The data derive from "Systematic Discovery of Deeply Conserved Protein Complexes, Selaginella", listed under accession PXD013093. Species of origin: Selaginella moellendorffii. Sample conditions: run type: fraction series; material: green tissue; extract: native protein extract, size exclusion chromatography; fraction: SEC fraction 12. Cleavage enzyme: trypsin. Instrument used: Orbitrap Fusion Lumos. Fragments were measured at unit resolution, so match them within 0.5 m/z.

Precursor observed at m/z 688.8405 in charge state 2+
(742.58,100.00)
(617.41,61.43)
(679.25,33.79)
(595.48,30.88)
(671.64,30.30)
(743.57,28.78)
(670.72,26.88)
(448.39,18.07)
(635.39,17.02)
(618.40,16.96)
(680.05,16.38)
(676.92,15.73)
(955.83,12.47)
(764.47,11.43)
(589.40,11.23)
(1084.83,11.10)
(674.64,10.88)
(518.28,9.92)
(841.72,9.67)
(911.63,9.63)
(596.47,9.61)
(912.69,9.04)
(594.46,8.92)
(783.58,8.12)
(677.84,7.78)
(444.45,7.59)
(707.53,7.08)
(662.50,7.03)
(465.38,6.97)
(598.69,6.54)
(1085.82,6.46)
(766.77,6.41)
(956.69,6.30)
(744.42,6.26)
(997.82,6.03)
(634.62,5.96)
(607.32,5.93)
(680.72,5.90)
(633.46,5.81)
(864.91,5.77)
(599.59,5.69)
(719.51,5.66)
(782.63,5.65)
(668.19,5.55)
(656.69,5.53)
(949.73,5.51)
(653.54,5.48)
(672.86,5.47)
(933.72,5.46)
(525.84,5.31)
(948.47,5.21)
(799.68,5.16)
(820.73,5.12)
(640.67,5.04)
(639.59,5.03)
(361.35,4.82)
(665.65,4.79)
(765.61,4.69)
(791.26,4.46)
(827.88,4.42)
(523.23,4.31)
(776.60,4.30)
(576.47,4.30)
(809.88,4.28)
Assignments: y3 at 361.35; y4 at 448.39; b4-18 at 518.28; y5 at 595.48; y5 M+1 at 596.47; b5-18 at 617.41; b5 at 635.39; y6 at 742.58; y6 M+1 at 743.57; b6-18 at 764.47; b6 at 782.63; y7 at 841.72; b7-18 at 911.63; y8 at 955.83; y8 M+1 at 956.69; y9 at 1084.83; y9 M+1 at 1085.82
Peptide matches:
1. EYENVFFSTLK, probability 99%
PTMs: none
Calculated mass: 1375.6660 Da
Explained intensity: 48%
Cleavages seen: 7 of 10
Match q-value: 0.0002
Measured neutral mass: 1375.666 Da